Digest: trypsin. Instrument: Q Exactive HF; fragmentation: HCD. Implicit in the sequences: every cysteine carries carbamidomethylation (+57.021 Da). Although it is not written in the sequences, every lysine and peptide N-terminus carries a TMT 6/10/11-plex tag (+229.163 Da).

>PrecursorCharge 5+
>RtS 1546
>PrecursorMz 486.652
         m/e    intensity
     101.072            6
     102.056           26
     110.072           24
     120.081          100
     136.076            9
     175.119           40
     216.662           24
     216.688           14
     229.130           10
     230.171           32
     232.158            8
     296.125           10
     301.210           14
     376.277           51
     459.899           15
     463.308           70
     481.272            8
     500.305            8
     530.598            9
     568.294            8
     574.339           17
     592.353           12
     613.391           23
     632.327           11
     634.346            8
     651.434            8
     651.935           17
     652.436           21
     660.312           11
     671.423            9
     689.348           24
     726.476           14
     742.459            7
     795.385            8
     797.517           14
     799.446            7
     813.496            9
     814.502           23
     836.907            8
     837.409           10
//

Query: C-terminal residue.
Lysine (K).

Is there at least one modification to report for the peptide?
No.

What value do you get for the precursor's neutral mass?
By the relation M = (m/z − 1.00728) × 5, M is 2428.224 Da.

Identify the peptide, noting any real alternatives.
QFEHLNHQNPDTFESK
Confidence: 99%

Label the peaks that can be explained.
376.277 [y1] | 463.308 [y2] | 232.158 [y2²⁺] | 592.353 [y3] | 634.346 [b3] | 568.294 [b7²⁺] | 632.327 [b8²⁺] | 689.348 [b9²⁺] | 459.899 [b9³⁺] | 795.385 [b11²⁺] | 530.598 [b11³⁺] | 574.339 [y3-H2O] | 836.907 [b12-H2O²⁺] | 837.409 [b12-NH3²⁺] | 101.072 [imm(Q)] | 102.056 [imm(E)] | 110.072 [imm(H)] | 120.081 [imm(F)] | 230.171 [cleaved tag]

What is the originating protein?
Nucleobindin-2 (Nucb2, Q9JI85), residues 138 to 153.

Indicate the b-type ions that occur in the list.
b3, b7, b8, b9 and b11.

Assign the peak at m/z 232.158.
m/z 232.158 represents y2²⁺, namely the last 2 residues (SK), charge 2+.

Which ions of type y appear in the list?
y1, y2 and y3.